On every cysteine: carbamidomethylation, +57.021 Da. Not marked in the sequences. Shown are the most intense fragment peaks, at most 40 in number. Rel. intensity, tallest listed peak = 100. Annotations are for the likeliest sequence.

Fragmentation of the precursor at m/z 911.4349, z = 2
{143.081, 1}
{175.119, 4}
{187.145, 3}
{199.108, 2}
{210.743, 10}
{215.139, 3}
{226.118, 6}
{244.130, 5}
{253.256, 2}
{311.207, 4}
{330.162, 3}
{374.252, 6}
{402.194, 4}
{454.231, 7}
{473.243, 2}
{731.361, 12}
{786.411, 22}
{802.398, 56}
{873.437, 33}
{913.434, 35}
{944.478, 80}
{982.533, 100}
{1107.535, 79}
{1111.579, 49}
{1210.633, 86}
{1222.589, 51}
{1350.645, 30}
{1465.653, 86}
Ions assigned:
mz,ion
1465.653,y13
944.478,y9
1107.535,y10
802.398,y7
1222.589,y11
873.437,y8
1350.645,y12
731.361,y6
454.231,b5-H2O
226.118,b3-H2O
244.130,b3
175.119,y1
187.145,int. TI-CO
215.139,int. TI
143.081,b2
Likeliest peptide: AATIDQDYAAAQAEVER (high, 99%)
Modified residues: none; Theoretical neutral mass: 1820.8541 Da; Precursor mass error: +0.6 ppm; Intensity explained: 58%; Bonds covered: 11 of 16; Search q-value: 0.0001; Species: Chlamydomonas reinhardtii; Measured neutral mass: 1820.855 Da; Residues the ladder does not order: Q12-E16

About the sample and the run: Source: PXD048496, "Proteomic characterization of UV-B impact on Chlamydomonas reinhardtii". organism=Chlamydomonas reinhardtii. Sample details: material: cells, membrane-enriched pellet; treatment: control (UV-B blocked); time: 16 h; medium: High Salt Medium. The digest was prepared with trypsin. Instrument for these spectra: Q Exactive HF.